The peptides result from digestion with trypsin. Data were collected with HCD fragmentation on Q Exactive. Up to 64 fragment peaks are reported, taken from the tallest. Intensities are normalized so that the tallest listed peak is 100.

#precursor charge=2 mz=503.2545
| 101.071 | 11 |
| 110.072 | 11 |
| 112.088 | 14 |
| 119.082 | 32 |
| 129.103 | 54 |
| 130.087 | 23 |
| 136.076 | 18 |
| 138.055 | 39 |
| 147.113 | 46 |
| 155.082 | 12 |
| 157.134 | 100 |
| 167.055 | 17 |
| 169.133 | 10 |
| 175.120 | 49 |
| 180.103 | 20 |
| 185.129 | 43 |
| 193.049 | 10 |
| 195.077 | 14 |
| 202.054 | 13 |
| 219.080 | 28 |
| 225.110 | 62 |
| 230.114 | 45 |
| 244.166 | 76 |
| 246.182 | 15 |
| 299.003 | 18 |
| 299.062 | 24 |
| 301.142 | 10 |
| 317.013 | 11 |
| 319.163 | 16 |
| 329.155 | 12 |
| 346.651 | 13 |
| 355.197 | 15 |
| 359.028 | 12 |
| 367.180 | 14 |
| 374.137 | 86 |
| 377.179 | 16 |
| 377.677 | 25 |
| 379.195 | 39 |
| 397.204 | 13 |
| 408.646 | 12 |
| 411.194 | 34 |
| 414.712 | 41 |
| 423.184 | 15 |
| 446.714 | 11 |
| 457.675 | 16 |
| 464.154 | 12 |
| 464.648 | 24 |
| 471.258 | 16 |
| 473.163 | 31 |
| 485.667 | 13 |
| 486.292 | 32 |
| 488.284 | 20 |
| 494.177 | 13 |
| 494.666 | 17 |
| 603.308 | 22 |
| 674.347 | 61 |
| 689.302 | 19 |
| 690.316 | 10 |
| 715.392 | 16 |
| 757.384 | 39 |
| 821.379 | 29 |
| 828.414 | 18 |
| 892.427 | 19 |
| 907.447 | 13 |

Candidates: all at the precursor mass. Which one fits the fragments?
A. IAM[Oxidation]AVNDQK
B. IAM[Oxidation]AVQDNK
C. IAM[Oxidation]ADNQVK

C, that is, IAM[Oxidation]ADNQVK. In terms of matched b and y ions, the counts are 8 for A, 8 for B and 10 for C.

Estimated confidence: firm
Matched peaks:
147.113: y1
246.182: y2
488.284: y4
603.308: y5
674.347: y6
821.379: y7
411.194: y7++
892.427: y8
446.714: y8++
185.129: b2
129.103: y1-H2O
130.087: y1-NH3
471.258: y4-NH3
757.384: y7-CH4SO
379.195: y7-CH4SO++
414.712: y8-CH4SO++
157.134: a2
101.071: Q immonium